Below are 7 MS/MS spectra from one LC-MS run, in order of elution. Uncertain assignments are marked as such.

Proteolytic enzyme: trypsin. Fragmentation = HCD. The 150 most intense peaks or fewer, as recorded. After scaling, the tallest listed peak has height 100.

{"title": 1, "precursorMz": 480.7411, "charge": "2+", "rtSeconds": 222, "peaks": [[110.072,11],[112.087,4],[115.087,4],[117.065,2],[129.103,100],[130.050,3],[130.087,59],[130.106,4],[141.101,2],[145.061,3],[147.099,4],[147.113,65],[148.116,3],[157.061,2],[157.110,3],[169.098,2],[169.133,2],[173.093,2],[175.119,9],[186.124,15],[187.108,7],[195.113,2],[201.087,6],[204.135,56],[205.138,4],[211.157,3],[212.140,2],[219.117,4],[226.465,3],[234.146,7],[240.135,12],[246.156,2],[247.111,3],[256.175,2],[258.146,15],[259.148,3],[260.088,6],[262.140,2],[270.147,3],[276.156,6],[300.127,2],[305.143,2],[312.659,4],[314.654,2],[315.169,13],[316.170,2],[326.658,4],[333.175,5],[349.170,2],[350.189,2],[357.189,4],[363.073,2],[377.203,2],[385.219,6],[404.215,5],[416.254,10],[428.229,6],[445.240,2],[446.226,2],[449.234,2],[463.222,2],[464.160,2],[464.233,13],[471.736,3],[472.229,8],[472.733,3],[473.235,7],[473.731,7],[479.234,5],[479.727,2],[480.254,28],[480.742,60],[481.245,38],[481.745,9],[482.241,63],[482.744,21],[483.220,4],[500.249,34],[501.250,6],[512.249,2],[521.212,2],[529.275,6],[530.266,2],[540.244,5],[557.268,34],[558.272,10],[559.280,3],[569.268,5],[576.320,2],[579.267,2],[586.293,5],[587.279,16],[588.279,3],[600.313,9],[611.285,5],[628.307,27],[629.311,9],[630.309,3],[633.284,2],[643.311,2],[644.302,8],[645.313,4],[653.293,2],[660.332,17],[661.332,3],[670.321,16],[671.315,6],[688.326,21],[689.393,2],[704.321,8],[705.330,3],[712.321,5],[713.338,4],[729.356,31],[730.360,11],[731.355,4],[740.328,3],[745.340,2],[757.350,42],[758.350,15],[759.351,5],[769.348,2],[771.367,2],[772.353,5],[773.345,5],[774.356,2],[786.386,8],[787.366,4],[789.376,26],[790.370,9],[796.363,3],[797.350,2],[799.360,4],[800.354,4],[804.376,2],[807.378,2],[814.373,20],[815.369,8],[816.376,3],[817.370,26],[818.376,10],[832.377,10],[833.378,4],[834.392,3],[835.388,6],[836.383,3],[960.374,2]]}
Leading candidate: RAQ[Deamidated]AEAEGK (98%)
Share of listed intensity explained: 53%
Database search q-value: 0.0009
Assigned peaks: 112.087 -> imm(R-NH3); 129.103 -> y1-H2O; 130.087 -> y1-NH3; 130.106 -> y1-H2O M+1; 147.113 -> y1; 148.116 -> y1 M+1; 186.124 -> y2-H2O; 187.108 -> y2-NH3; 204.135 -> y2; 205.138 -> y2 M+1; 314.654 -> b6++; 315.169 -> y3-H2O; 316.170 -> y3-H2O M+1; 333.175 -> y3; 357.189 -> b3; 404.215 -> y4; 428.229 -> b4; 471.736 -> parent-H2O++; 472.229 -> parent-NH3++; 472.733 -> parent-NH3++ M+1; 480.742 -> parent++; 481.245 -> parent++ M+1; 481.745 -> parent++ M+2; 529.275 -> a5; 540.244 -> b5-NH3; 557.268 -> b5; 558.272 -> b5 M+1; 559.280 -> b5 M+2; 600.313 -> a6; 611.285 -> b6-NH3; 628.307 -> b6; 629.311 -> b6 M+1; 630.309 -> b6 M+2; 729.356 -> a7; 730.360 -> a7 M+1; 740.328 -> b7-NH3; 757.350 -> b7; 758.350 -> b7 M+1; 759.351 -> b7 M+2; 796.363 -> b8-H2O; 797.350 -> b8-NH3; 804.376 -> y8; 814.373 -> b8; 815.369 -> b8 M+1; 816.376 -> b8 M+2

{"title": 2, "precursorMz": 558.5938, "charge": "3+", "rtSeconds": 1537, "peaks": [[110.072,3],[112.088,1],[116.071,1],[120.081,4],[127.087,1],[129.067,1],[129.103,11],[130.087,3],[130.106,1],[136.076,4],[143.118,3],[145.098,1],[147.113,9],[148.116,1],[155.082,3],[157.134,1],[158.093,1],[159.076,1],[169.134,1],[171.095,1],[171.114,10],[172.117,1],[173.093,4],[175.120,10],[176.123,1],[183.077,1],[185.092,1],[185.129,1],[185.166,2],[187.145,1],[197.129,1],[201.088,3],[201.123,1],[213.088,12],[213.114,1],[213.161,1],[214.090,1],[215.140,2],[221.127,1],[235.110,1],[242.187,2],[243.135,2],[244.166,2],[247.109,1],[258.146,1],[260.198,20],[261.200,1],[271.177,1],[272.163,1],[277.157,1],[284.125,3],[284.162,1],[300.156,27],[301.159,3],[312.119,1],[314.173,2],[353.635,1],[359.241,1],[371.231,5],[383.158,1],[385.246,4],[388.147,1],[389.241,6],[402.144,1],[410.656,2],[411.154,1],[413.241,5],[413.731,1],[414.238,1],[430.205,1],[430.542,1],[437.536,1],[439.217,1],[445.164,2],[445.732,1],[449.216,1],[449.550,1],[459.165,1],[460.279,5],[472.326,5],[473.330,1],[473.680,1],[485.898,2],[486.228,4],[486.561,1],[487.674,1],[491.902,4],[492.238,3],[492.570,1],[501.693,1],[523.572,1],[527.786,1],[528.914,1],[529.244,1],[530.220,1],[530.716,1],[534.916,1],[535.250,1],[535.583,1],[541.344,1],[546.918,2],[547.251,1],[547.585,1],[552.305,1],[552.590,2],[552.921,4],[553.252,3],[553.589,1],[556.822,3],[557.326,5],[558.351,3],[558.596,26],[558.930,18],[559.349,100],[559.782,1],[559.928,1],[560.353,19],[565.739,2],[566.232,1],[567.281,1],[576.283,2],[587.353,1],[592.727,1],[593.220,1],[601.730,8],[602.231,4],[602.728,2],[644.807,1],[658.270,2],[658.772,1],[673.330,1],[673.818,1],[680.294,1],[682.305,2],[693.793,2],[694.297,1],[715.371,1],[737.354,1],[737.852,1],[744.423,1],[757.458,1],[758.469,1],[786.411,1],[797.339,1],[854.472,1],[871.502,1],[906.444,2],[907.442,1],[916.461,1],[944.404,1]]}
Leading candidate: no reliable match

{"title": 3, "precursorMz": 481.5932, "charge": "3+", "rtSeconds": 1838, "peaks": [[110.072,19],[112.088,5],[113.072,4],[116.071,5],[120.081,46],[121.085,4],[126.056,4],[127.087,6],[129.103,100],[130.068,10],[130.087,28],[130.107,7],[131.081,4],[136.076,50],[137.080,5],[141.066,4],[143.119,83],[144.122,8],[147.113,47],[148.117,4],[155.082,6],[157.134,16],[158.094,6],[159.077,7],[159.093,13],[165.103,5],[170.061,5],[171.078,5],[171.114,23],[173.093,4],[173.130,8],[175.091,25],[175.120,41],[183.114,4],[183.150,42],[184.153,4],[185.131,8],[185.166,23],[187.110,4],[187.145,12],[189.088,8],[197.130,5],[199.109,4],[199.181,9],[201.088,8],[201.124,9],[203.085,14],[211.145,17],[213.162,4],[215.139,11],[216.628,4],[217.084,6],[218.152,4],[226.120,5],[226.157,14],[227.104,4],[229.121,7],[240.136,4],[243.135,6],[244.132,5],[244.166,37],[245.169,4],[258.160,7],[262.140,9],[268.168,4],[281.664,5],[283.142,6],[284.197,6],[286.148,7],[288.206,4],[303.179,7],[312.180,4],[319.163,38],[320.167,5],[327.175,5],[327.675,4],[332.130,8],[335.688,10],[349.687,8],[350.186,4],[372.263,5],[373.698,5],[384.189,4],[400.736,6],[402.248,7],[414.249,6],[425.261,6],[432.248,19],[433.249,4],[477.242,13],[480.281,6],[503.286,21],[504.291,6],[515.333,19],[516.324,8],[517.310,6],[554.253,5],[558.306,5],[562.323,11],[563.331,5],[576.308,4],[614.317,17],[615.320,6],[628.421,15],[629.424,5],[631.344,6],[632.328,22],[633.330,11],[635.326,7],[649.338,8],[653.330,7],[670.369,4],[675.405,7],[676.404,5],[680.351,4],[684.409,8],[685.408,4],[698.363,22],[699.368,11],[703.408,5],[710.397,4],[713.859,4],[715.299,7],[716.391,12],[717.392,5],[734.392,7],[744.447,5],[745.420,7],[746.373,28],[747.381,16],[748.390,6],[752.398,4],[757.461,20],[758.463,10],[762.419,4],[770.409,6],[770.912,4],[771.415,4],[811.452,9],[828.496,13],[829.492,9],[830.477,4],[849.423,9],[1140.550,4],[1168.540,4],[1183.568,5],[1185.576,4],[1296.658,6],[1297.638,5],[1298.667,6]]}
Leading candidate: KWVSGT[Dehydrated]GIEAIGDK (80%); alternatively KWVS[Dehydrated]GTGIEAIGDK (5%)
Too few site-determining ions to place the modification firmly.
Assigned peaks, assuming the first: 129.103 -> y1-H2O; 130.087 -> y1-NH3; 130.107 -> y1-H2O M+1; 147.113 -> y1; 148.117 -> y1 M+1; 158.094 -> b2++; 159.093 -> imm(W); 216.628 -> y4++; 244.132 -> y2-H2O; 262.140 -> y2; 319.163 -> y3; 320.167 -> y3 M+1; 349.687 -> b7++; 350.186 -> b7++ M+1; 414.249 -> b3; 432.248 -> y4; 433.249 -> y4 M+1; 503.286 -> y5; 504.291 -> y5 M+1; 558.306 -> b5; 614.317 -> y6-H2O; 615.320 -> y6-H2O M+1; 632.328 -> y6; 633.330 -> y6 M+1; 649.338 -> y13-NH3++; 670.369 -> a7; 680.351 -> b7-H2O; 698.363 -> b7; 699.368 -> b7 M+1; 745.420 -> y7; 811.452 -> b8; 1296.658 -> b13; 1297.638 -> y13-NH3

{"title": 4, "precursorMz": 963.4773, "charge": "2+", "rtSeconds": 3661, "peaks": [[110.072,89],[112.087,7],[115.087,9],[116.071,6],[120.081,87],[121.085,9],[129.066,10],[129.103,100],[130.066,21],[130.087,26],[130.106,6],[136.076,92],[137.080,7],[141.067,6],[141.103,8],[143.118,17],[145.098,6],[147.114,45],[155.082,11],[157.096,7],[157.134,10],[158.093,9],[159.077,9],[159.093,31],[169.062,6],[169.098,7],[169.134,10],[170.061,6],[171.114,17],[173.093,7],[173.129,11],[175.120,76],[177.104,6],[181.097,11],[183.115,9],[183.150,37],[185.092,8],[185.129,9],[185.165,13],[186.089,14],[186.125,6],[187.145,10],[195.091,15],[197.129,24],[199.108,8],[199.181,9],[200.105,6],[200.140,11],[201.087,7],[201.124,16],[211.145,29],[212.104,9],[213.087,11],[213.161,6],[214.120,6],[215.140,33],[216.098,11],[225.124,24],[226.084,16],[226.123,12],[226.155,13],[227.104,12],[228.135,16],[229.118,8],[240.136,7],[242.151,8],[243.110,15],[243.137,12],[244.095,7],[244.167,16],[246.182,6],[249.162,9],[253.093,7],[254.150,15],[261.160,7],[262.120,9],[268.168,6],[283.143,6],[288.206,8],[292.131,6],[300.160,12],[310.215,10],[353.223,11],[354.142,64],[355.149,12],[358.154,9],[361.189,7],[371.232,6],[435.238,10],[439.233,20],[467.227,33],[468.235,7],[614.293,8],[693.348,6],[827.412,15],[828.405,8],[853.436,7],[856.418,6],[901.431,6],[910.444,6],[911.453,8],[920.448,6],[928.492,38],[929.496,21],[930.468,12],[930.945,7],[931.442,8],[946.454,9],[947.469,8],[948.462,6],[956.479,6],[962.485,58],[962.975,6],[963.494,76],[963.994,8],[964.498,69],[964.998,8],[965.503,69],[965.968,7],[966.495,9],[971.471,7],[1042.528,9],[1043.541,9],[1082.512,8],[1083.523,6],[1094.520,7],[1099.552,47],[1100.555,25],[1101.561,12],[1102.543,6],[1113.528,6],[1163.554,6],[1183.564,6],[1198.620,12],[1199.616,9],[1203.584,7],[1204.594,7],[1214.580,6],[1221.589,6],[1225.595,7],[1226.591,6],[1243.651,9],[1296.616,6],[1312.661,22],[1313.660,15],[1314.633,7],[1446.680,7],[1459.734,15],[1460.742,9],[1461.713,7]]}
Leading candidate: ANGQ[Ammonia-loss]IFNVGNPNNEVTVR (70%)
Assigned peaks: 112.087 -> imm(R-NH3); 120.081 -> imm(F); 121.085 -> imm(F) M+1; 158.093 -> a2; 169.062 -> b2-NH3; 175.120 -> y1; 186.089 -> b2; 226.084 -> b3-NH3; 243.110 -> b3; 354.142 -> b4; 361.189 -> FNV internal; 439.233 -> a5; 467.227 -> b5; 468.235 -> b5 M+1; 614.293 -> b6; 827.412 -> b8; 911.453 -> y8-NH3; 928.492 -> y8; 929.496 -> y8 M+1; 1042.528 -> y9; 1099.552 -> y10; 1100.555 -> y10 M+1; 1101.561 -> y10 M+2; 1198.620 -> y11; 1199.616 -> y11 M+1; 1312.661 -> y12; 1313.660 -> y12 M+1; 1459.734 -> y13; 1460.742 -> y13 M+1

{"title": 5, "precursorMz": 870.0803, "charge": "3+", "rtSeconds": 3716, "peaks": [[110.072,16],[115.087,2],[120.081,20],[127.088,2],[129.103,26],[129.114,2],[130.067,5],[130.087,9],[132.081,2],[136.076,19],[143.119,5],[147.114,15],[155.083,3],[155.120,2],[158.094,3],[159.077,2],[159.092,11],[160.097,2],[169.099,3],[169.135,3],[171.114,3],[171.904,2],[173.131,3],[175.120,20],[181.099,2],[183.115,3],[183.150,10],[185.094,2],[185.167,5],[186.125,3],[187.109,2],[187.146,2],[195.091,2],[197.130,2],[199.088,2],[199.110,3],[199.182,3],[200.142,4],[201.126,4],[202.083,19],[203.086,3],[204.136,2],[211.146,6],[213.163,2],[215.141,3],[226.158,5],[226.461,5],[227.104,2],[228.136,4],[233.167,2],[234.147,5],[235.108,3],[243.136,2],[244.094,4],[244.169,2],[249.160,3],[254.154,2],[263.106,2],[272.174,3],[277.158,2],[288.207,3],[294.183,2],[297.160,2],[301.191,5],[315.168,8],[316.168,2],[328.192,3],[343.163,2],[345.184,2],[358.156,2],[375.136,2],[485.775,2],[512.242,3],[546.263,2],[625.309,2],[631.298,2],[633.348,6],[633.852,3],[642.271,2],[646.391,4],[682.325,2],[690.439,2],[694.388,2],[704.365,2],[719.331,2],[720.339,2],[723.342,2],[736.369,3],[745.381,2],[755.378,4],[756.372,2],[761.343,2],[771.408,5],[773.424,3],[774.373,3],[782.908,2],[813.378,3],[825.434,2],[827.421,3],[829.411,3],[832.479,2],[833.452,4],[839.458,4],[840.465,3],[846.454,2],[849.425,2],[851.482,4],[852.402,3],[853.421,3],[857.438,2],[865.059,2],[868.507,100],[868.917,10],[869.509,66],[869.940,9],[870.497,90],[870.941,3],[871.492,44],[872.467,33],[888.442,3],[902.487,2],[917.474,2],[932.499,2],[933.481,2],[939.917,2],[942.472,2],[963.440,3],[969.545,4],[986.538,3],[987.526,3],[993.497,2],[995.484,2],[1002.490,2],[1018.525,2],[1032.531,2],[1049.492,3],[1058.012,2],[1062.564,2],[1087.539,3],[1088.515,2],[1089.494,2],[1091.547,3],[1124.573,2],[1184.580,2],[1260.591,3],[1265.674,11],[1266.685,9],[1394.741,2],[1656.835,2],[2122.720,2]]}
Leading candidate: SNLYMDQVDFEPAQHWSATVLR isolated at M+1 (55%); alternatively SNLFM[Oxidation]DQVDFEPAQHWSATVLR isolated at M+1 (40%)
Different peptides fit this precursor.
Assigned peaks, assuming the first: 110.072 -> imm(H); 120.081 -> imm(F); 129.114 -> imm(R); 136.076 -> imm(Y); 158.094 -> y1-NH3; 159.092 -> imm(W); 160.097 -> imm(W) M+1; 175.120 -> y1; 202.083 -> b2; 203.086 -> b2 M+1; 288.207 -> y2; 297.160 -> b3-H2O; 315.168 -> b3; 316.168 -> b3 M+1; 343.163 -> DQV internal; 375.136 -> MDQ internal; 633.348 -> y11++; 633.852 -> y11++ M+1; 646.391 -> y6; 771.408 -> y13++; 832.479 -> y7; 933.481 -> y16-H2O++; 942.472 -> y16++; 969.545 -> y8; 1260.591 -> y21++; 1265.674 -> y11; 1266.685 -> y11 M+1; 1394.741 -> y12; 1656.835 -> y14

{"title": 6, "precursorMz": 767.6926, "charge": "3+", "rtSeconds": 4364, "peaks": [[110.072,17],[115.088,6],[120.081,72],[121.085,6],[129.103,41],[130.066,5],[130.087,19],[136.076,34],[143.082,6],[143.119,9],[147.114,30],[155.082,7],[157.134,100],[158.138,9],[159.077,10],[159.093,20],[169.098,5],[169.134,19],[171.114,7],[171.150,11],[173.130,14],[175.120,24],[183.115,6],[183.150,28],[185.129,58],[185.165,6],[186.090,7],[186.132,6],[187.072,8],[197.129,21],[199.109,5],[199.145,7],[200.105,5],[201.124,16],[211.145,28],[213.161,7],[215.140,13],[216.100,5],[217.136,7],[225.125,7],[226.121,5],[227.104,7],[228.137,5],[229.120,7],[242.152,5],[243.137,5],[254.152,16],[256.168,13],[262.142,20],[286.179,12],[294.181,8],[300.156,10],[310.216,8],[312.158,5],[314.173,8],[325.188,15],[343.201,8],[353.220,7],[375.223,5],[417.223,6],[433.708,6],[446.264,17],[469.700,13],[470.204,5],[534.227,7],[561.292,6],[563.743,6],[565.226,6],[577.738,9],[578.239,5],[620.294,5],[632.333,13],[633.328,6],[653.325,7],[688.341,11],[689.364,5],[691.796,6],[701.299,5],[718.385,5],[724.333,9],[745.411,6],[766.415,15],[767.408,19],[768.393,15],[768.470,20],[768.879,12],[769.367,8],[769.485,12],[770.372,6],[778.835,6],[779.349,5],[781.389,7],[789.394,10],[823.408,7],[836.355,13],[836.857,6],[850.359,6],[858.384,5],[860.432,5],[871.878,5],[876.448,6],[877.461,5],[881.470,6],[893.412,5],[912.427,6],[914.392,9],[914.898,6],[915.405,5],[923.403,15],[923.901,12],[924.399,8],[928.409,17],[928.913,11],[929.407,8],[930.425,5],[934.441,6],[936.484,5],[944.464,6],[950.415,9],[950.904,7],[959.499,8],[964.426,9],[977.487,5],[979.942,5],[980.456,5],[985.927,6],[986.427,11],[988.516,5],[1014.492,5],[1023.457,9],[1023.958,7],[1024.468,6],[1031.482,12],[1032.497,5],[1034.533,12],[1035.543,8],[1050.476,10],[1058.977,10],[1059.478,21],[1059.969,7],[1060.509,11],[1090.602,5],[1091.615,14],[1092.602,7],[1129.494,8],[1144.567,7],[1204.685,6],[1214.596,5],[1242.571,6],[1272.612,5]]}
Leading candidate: AIASISAGNDESIGTMIADAIDK and a calcium ion in place of two protons (+37.947 Da), position not fixed by the fragments (90%)
Assigned peaks: 129.103 -> y1-H2O; 130.087 -> y1-NH3; 147.114 -> y1; 157.134 -> a2; 158.138 -> a2 M+1; 185.129 -> b2; 186.132 -> b2 M+1; 216.100 -> SAG internal; 256.168 -> b3; 262.142 -> y2; 300.156 -> IAD internal; 325.188 -> b4-H2O; 343.201 -> b4; 375.223 -> y3; 446.264 -> y4; 561.292 -> y5; 632.333 -> y6; 745.411 -> y7; 876.448 -> y8; 914.392 -> y18-H2O++; 914.898 -> y18-H2O++ M+1; 915.405 -> y18-H2O++ M+2; 923.403 -> y18++; 923.901 -> y18++ M+1; 924.399 -> y18++ M+2; 959.499 -> y9-H2O; 979.942 -> y19++; 1023.457 -> y20++; 1023.958 -> y20++ M+1; 1024.468 -> y20++ M+2; 1034.533 -> y10; 1035.543 -> y10 M+1; 1050.476 -> y21-NH3++; 1058.977 -> y21++; 1059.478 -> y21++ M+1

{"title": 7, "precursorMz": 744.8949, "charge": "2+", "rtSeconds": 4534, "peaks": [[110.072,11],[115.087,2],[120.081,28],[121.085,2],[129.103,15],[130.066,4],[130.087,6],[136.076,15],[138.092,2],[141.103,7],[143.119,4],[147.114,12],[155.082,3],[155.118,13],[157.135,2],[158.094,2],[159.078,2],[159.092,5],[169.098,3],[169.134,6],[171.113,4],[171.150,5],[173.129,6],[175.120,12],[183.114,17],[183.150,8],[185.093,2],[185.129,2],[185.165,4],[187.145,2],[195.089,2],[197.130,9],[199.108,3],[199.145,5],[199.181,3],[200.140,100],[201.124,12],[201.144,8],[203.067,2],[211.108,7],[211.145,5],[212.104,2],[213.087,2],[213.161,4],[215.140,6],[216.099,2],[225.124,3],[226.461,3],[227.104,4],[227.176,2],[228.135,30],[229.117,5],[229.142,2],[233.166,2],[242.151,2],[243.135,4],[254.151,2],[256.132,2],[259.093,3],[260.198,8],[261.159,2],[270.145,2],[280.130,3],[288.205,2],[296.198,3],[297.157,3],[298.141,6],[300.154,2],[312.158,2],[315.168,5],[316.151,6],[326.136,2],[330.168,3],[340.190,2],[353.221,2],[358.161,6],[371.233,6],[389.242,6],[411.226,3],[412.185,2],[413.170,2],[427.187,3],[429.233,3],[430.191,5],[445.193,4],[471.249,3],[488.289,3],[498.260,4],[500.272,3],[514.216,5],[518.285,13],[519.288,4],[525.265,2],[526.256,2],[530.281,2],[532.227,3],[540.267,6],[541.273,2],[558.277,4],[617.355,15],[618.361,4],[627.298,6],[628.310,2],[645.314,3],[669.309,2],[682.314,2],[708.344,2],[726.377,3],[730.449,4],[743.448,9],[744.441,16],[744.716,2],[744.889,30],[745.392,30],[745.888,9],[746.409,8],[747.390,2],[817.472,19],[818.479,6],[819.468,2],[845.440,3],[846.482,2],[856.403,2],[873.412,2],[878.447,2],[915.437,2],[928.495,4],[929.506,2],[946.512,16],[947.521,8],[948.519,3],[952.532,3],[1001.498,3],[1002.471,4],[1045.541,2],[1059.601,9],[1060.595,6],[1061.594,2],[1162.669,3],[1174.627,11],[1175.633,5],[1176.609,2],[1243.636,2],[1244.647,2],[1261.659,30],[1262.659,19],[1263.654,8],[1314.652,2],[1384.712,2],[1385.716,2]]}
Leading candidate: unidentified